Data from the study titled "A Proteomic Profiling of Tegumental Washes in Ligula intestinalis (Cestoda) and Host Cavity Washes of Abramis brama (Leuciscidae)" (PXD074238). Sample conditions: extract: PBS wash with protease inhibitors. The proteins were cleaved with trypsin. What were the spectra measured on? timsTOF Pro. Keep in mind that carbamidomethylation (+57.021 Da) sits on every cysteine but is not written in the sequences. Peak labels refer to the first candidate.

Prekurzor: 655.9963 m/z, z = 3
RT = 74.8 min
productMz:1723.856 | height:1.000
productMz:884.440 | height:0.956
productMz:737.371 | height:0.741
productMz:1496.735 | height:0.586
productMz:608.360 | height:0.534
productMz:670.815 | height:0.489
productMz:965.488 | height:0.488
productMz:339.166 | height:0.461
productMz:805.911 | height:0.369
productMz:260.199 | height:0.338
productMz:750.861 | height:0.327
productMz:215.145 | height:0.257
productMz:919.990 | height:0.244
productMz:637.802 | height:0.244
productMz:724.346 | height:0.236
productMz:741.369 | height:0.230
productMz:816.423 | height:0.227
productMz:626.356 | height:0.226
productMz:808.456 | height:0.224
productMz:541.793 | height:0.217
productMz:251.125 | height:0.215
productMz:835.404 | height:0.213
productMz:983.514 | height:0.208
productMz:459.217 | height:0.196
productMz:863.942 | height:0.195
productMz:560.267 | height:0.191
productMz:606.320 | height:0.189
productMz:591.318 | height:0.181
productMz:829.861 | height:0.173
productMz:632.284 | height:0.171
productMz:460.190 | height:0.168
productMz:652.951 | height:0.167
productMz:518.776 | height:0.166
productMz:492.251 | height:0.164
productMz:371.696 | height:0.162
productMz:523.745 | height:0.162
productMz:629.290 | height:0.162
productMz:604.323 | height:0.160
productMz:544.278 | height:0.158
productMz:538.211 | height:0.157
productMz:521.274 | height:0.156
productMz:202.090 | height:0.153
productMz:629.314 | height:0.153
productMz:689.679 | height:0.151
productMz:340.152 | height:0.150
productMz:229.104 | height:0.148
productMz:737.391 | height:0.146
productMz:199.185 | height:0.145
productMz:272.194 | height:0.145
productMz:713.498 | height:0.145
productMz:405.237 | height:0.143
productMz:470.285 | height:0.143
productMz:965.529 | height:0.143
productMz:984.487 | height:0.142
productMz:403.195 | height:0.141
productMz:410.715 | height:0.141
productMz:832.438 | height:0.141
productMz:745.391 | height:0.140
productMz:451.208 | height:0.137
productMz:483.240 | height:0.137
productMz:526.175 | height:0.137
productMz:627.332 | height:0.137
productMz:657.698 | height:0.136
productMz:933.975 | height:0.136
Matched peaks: 260.199 y2, 339.166 b3-H2O, 340.152 b3-NH3, 483.240 b8-H2O 2+, 492.251 b8 2+, 526.175 int. FMCS, 538.211 int. VFMC, 541.793 b9 2+, 606.320 y5, 608.360 b5-H2O, 626.356 b5, 670.815 y11 2+, 737.371 y6, 884.440 y7, 965.488 b8-H2O, 983.514 b8, 1496.735 y12, 1723.856 y14
What it could be:
- ELNLRPMEVFMCSVLK [99%]
Mods: only the fixed ones; Chemical formula: C86H144N22O24S3; Calculated monoisotopic mass: 1964.9886 Da; Backbone bonds with an ion: 8 of 15; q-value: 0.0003